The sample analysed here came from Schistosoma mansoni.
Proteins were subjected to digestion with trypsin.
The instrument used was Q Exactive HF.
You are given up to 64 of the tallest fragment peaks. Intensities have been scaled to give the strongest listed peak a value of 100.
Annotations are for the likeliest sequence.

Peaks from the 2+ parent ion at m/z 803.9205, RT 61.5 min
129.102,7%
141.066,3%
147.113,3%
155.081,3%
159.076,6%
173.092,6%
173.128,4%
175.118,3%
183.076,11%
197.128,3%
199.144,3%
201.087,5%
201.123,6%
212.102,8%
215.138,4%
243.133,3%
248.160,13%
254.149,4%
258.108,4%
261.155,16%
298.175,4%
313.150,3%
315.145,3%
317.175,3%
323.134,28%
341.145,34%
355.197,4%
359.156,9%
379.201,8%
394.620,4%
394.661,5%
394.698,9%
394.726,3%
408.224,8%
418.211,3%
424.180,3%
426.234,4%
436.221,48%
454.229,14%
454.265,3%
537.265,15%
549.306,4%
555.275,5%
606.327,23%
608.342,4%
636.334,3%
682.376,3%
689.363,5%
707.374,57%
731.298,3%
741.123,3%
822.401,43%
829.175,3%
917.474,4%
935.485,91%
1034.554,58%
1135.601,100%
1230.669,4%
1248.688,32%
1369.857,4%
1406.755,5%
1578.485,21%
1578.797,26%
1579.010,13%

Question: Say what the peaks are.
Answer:
147.113,y1 +K
248.160,y2 +T
379.201,y3 +M
436.221,y4 +G
549.306,y5 +I
606.327,y6 +G
707.374,y7 +T
822.401,y8 +D
935.485,y9 +L
1034.554,y10 +V
1135.601,y11 +T
1248.688,y12 +L
1406.755,y14 +GT
201.087,b2 +EA
258.108,b3 +G
359.156,b4 +T
129.102,y1-H2O
418.211,y4-H2O
689.363,y7-H2O
917.474,y9-H2O
1230.669,y12-H2O
183.076,b2-H2O
341.145,b4-H2O
454.229,b5-H2O
555.275,b6-H2O
173.092,a2
141.066,internal GT-H2O
159.076,internal GT
173.128,internal TV-CO
197.128,internal TL-H2O
201.123,internal TV
215.138,internal TL

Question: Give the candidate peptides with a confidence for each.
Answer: EAGTLTVLDTGIGMTK
Est. probability: 0.99

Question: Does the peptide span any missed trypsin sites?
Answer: Zero.